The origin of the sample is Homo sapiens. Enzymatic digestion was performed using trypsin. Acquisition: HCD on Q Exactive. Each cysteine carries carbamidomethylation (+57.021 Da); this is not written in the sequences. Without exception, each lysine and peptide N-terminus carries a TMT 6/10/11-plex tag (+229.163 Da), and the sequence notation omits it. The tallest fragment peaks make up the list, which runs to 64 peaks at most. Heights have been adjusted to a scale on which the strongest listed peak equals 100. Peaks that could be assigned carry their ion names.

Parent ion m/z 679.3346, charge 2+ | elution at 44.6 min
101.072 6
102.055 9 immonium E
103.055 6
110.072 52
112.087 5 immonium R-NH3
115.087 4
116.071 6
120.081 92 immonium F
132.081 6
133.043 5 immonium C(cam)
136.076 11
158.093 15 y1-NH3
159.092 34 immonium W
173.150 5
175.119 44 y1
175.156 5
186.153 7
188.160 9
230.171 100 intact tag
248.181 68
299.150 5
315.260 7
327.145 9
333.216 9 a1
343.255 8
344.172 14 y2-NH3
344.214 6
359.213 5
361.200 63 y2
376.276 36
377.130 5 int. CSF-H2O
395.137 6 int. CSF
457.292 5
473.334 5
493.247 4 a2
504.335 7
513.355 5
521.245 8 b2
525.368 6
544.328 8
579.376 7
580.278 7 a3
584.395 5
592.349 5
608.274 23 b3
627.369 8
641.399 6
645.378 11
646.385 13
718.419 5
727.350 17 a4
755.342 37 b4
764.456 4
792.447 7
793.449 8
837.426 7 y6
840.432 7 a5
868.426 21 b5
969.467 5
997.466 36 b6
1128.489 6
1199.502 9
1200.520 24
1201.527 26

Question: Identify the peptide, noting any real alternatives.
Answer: MCSFLEWR - 99%

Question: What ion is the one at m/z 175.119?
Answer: The ion observed at m/z 175.119 is y1. It represents the last residue (R), charge 1+.

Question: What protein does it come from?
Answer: AP-1 complex subunit sigma-1A (AP1S1, P61966), residues 46 to 53 (other genes whose proteins hold it: 1).